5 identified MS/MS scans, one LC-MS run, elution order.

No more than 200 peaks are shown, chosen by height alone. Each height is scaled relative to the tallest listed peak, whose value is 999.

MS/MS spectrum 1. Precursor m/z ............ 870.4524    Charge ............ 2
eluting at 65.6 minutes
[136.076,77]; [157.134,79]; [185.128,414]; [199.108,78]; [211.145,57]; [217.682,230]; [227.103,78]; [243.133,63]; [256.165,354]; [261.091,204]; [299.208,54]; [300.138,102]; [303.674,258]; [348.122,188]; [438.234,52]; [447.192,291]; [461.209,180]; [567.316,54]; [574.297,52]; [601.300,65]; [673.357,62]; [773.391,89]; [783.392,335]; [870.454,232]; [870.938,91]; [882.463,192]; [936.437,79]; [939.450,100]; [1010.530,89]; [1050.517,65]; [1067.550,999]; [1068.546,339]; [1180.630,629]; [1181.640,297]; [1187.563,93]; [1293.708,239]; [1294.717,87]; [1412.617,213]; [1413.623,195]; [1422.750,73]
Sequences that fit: {"VSMEILGQVSETYRK": "99%"}
Assignments:
m/z 136.076: Imm-Y
m/z 243.133: internal EI
m/z 261.091: internal ME
m/z 300.138: b3-H2O
m/z 348.122: internal SME
m/z 447.192: b4
m/z 567.316: y4
m/z 673.357: b6
m/z 783.392: y6
m/z 870.454: precursor++
m/z 882.463: y7
m/z 1010.530: y8
m/z 1050.517: y9-NH3
m/z 1067.550: y9
m/z 1068.546: y9 isotope
m/z 1180.630: y10
m/z 1181.640: y10 isotope
m/z 1293.708: y11
m/z 1294.717: y11 isotope
m/z 1422.750: y12

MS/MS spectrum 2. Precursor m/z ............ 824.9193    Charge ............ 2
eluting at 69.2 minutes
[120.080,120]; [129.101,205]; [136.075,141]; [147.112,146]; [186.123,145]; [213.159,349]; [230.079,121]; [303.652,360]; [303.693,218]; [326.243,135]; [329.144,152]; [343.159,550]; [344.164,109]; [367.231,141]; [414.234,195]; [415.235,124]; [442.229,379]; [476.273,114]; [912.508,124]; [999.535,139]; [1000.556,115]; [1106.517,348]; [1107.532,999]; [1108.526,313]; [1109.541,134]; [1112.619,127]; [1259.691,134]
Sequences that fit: {"GATC(+57.02)FLSSHVLSEIK": "90%"}
Assignments:
m/z 120.080: Imm-F
m/z 129.101: y1-H2O
m/z 147.112: y1
m/z 476.273: y4
m/z 912.508: y8
m/z 999.535: y9
m/z 1112.619: y10
m/z 1259.691: y11

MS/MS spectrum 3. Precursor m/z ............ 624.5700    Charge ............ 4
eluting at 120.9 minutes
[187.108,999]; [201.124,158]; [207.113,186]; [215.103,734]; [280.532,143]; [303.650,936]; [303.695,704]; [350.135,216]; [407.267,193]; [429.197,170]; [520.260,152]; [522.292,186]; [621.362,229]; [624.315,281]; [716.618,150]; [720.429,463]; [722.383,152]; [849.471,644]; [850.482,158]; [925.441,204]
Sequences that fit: {"FSDVAGAEEEKQELIEVVDFLK": "90%"}
Assignments:
m/z 207.113: a2
m/z 350.135: b3
m/z 407.267: y3
m/z 522.292: y4
m/z 621.362: y5
m/z 720.429: y6
m/z 849.471: y7
m/z 850.482: y7 isotope

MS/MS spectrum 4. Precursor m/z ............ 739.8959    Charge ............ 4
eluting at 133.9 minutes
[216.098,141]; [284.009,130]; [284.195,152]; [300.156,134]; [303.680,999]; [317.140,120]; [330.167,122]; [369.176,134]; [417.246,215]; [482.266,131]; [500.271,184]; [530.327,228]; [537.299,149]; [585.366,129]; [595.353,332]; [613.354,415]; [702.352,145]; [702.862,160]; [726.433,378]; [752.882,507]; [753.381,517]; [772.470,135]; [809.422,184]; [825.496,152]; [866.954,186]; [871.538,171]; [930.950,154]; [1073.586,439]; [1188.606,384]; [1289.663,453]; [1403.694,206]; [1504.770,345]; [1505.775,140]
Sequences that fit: {"LGLSEIIVAEAENLTNTDSDVNKIIER": "99%"}
Assignments:
m/z 216.098: internal TN
m/z 284.195: b3
m/z 300.156: internal VAE
m/z 330.167: internal LSE
m/z 417.246: y3
m/z 482.266: b5-H2O
m/z 500.271: b5
m/z 530.327: y4
m/z 537.299: y9++
m/z 595.353: b6-H2O
m/z 613.354: b6
m/z 702.352: y12++
m/z 726.433: b7
m/z 752.882: y13++
m/z 753.381: y13++ isotope
m/z 772.470: y6
m/z 809.422: y14++
m/z 825.496: b8
m/z 871.538: y7
m/z 930.950: y16++
m/z 1073.586: y9
m/z 1188.606: y10
m/z 1289.663: y11
m/z 1403.694: y12
m/z 1504.770: y13
m/z 1505.775: y13 isotope

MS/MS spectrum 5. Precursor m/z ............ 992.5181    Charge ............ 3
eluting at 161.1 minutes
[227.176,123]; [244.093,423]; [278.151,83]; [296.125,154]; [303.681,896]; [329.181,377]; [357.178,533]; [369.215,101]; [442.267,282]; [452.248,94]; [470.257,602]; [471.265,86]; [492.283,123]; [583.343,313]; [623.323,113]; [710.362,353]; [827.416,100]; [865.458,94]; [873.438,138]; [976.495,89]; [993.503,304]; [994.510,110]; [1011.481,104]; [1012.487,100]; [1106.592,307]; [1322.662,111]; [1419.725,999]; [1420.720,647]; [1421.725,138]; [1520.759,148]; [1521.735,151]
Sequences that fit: {"GADILIFDEPTAVLTPSEIQELMTIMK": "90%"}
Assignments:
m/z 227.176: internal IL
m/z 244.093: b3
m/z 278.151: y2
m/z 329.181: a4
m/z 357.178: b4
m/z 369.215: internal PTAV
m/z 442.267: a5
m/z 452.248: b5-H2O
m/z 470.257: b5
m/z 471.265: b5 isotope
m/z 492.283: y4
m/z 583.343: b6
m/z 623.323: y5
m/z 710.362: y12++
m/z 827.416: b8-H2O
m/z 865.458: y7
m/z 976.495: y8-NH3
m/z 1106.592: y9
m/z 1322.662: y11
m/z 1419.725: y12
m/z 1420.720: y12 isotope
m/z 1421.725: y12 2nd isotope
m/z 1520.759: y13

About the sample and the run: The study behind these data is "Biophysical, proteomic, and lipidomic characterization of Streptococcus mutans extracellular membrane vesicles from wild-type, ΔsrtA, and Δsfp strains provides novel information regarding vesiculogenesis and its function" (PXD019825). The specimen is from Streptococcus mutans serotype C. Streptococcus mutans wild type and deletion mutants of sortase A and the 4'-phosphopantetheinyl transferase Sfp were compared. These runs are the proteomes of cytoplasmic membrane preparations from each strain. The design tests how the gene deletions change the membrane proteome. Conditions of this sample: material: cytoplasmic membrane; medium: Terleckyj defined medium; genotype: wild type. The sample was digested using trypsin. For these measurements the instrument was Q Exactive HF.